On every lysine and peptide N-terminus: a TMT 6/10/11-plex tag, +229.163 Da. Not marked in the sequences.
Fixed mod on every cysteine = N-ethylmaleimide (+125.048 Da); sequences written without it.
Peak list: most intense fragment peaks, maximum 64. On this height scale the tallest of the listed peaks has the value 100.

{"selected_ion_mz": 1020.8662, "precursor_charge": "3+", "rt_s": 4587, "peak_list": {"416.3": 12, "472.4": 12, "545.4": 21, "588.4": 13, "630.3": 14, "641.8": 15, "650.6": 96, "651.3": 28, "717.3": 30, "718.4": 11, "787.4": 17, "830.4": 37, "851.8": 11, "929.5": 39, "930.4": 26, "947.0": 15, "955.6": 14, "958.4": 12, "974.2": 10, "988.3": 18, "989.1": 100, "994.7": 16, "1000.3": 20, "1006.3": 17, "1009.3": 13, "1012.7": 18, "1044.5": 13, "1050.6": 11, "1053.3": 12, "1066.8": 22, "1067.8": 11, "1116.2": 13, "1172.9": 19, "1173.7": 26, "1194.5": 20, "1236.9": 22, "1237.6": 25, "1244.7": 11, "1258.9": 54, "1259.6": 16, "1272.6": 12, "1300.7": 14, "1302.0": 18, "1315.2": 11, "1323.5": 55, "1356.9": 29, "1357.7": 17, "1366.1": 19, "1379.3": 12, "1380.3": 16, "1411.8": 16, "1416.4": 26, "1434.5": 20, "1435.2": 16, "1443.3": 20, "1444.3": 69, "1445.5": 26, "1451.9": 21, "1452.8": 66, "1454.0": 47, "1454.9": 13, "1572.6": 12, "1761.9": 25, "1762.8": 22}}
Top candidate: TQEELVTSNQLSSDLNERLEELQR
Chance of being right: 99%
Could also be: nothing close
Elemental formula: C124[13C]4H215N36[15N]O49
Precursor error: +6.3 ppm
Intensity explained: 42%
Source protein: Golgin subfamily A member 1 (Golga1, Q9CW79)
Order not shown by the fragments: T7-Q10, L11-D14, L15-E17, L22-R24
Assigned peaks:
y3	416.3
y7^2+	472.4
y4	545.4
b3	588.4
y10^2+	650.6
b4	717.3
b4 13C	718.4
y6	787.4
b5	830.4
y14^2+	851.8
b6	929.5
b6 13C	930.4
b17-18^2+	1050.6
y18^2+	1066.8
y19^2+	1116.2
y20^2+	1172.9
b19^2+	1194.5
y21^2+	1237.6
b20^2+	1258.9
y22^2+	1302.0
b21^2+	1323.5
y23^2+	1366.1
b14	1761.9
b14 13C	1762.8

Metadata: The sample comes from Mus musculus. Cleaved with trypsin. Setup: LTQ Orbitrap Velos, CID. Fragments were measured at unit resolution, so match them within 0.5 m/z.